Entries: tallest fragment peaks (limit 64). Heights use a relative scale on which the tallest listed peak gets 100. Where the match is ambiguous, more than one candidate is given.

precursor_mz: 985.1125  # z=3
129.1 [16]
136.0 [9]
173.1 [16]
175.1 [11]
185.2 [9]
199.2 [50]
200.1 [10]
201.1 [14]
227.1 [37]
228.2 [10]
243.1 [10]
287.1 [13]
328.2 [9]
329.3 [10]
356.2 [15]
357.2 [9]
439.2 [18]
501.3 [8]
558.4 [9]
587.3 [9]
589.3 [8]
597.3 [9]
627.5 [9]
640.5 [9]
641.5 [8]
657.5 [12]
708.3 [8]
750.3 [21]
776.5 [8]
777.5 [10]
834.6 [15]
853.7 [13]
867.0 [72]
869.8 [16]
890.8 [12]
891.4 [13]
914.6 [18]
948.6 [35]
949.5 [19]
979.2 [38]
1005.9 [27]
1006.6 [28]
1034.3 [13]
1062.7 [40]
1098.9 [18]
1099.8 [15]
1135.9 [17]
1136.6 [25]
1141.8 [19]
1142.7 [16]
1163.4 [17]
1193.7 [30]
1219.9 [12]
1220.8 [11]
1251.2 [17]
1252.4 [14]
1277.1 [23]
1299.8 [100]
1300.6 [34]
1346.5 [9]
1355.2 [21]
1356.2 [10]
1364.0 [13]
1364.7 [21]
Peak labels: 175.1 y_1 +R; 657.5 y_5; 329.3 y_5²⁺; 597.3 y_9²⁺; 776.5 y_12²⁺ +DED; 890.8 y_14²⁺ +LD; 948.6 y_15²⁺ +D; 1005.9 y_16²⁺ +D; 1062.7 y_17²⁺ +L; 1135.9 y_18²⁺ +F; 1251.2 y_20²⁺ +DD; 1299.8 y_21²⁺ +P; 867.0 y_21³⁺; 1364.0 y_22²⁺ +E; 227.1 b_2 +II; 356.2 b_3 +E; 640.5 y_5-NH3; 1355.2 y_22-H2O²⁺; 199.2 a_2; 328.2 a_3; 834.6 y_13²⁺ or y_20³⁺; 1193.7 y_9 or y_19²⁺; 979.2 precursor-H2O³⁺; 136.0 imm. Y
Shortlist: {"IIEPDDFLDDLDDEDYEEDTPKRR": "confident"}
Elemental formula: C126H189N31O51 | Theoretical neutral mass: 2952.3149 Da | Precursor mass error: +0.3 ppm | Explained intensity: 52% | Protein match: Zinc finger protein ubi-d4 (Dpf2, Q61103) | Position in protein: 157-180 | Taxon: Mus musculus | Observed mass: 2952.316 Da | Residues whose order the peaks leave open: L11-D12, D13-D15, Y16-D19, T20-R23

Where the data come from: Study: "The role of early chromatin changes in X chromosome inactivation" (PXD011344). Organism: Mus musculus. Recorded for this sample: strain: TX1072 female embryonic stem cell line or derived clone; material: embryonic stem cell nuclear extract; extract: anti-FLAG immunoprecipitation, on-bead digest. Digestion was done with trypsin. Mass spectrometer Orbitrap Fusion, fragmentation HCD. Fragment masses are of low resolution, good to about 0.5 m/z.